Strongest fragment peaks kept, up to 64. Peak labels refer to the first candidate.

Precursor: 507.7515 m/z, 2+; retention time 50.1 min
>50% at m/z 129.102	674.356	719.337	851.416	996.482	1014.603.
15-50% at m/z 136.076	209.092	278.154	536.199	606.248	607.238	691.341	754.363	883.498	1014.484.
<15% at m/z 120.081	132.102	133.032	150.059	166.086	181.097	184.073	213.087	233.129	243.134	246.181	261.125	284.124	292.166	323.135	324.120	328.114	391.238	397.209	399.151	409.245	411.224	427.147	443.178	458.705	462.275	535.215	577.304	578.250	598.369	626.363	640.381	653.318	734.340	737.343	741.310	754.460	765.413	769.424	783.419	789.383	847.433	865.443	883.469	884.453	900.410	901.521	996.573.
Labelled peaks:
- y1, 150.06
- y2, 278.15
- y3, 391.24
- y4, 462.28
- y5, 577.30
- y6, 674.36
- y7, 789.38
- b7, 737.34
- b8, 865.44
- y2-17, 261.13
- b2-17, 209.09
- b3-18, 323.14
- b3-17, 324.12
- b5-18, 535.22
- b5-17, 536.20
- b6-18, 606.25
- b6-17, 607.24
- b7-18, 719.34
- b8-18, 847.43
- int(PDA), 284.12
- int(DPD), 328.11
- int(PDAI), 397.21
- int(DPDA), 399.15
Assignment: QPDPDAIKM [0.99]
Elemental formula: C43H71N11O15S
Mass error: +3.2 ppm
Protein's organism: Homo sapiens
Observed mass: 1013.488 Da

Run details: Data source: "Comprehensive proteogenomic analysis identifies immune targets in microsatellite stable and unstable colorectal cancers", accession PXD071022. This sample is of Homo sapiens origin. Conditions of this sample: material: primary tumor tissue (large intestine); clinical group: colorectal adenocarcinoma; extract: HLA class I peptides (W6/32 immunoprecipitation). Digestion protocol: none (no protease). Measured on Orbitrap Ascend.